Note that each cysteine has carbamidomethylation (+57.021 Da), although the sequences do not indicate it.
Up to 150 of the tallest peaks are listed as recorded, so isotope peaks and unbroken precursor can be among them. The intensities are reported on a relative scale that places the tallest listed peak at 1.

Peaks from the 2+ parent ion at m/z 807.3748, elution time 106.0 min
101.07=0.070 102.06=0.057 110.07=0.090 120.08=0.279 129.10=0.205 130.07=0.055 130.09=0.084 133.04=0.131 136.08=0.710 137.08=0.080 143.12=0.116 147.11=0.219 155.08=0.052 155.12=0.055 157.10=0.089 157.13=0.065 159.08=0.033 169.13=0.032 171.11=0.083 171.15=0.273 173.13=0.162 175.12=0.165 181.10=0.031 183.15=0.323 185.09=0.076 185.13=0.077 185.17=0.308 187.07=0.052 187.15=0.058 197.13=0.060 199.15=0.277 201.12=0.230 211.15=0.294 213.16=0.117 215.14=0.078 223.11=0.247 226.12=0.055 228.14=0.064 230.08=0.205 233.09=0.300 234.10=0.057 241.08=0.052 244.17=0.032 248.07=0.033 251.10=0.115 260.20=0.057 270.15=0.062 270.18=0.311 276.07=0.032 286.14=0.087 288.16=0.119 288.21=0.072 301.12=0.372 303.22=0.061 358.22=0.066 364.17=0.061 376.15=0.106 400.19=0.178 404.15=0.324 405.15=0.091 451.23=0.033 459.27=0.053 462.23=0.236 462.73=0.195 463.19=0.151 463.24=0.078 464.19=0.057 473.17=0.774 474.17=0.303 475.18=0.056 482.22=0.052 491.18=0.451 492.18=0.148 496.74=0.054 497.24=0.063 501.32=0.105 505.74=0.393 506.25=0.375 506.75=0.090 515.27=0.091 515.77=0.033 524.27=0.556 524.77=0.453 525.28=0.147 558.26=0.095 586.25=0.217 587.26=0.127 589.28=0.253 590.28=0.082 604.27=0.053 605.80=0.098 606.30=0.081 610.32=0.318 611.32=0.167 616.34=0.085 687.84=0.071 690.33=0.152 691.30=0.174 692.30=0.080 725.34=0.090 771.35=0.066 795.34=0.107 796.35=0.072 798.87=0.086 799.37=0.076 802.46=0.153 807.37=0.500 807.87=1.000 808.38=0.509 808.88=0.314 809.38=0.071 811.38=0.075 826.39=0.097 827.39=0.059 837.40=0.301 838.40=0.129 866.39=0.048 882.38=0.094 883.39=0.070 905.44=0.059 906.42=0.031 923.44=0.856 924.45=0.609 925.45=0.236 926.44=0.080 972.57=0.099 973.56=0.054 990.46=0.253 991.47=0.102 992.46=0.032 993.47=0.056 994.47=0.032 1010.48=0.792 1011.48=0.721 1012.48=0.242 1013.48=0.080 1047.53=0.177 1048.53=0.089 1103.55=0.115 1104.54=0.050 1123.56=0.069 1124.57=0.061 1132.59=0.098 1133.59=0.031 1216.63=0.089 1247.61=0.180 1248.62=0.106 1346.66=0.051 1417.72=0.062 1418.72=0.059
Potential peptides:
1. (-17.03)-QEYSISPTDFCRK, 99%
Modifications: cyclisation to pyroglutamate on the N-terminus | Chemical formula: C70H104N18O24S | Share of listed intensity explained: 54% | Organism: Homo sapiens | Neutral mass: 1612.735 Da | Residues the ladder does not order: Q1-E2
Peak annotations:
101.07: immonium Q
102.06: immonium E
120.08: immonium F
129.10: y1-18
130.09: y1-17
133.04: immonium C(cam)
136.08: immonium Y
137.08: immonium Y iso1
147.11: y1
157.10: int(SP-28)
173.13: int(SI-28)
185.09: int(SP)
201.12: int(SI)
223.11: int(YS-28)
233.09: int(YS-18)
234.10: int(YS-18) iso1
241.08: b2
251.10: int(YS)
270.15: int(SIS-18)
286.14: int(SPT)
288.16: int(SIS)
303.22: y2
376.15: a3
404.15: b3
405.15: b3 iso1
462.23: y7^2
462.73: y7^2 iso1
463.19: a4
463.24: y3
464.19: a4 iso1
473.17: b4-18
474.17: b4-18 iso1
475.18: b4-18 iso2
491.18: b4
492.18: b4 iso1
496.74: y8-18^2
497.24: y8-18^2 iso1
505.74: y8^2
506.25: y8^2 iso1
506.75: y8^2 iso2
586.25: b5-18
587.26: b5-18 iso1
604.27: b5
605.80: y10^2
606.30: y10^2 iso1
610.32: y4
611.32: y4 iso1
691.30: b6
692.30: b6 iso1
725.34: y5
798.87: prec-17^2
799.37: prec-17^2 iso1
807.37: prec^2
826.39: y6
827.39: y6 iso1
905.44: y7-18
906.42: y7-17
923.44: y7
924.45: y7 iso1
925.45: y7 iso2
992.46: y8-18
1010.48: y8
1011.48: y8 iso1
1012.48: y8 iso2
1013.48: y8 iso3
1123.56: y9
1124.57: y9 iso1

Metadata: In terms of species, the sample is from Homo sapiens. Sample details: method: Q Exactive, LC-MS/MS. Enzymatic digestion was performed using trypsin. Fragmentation | HCD.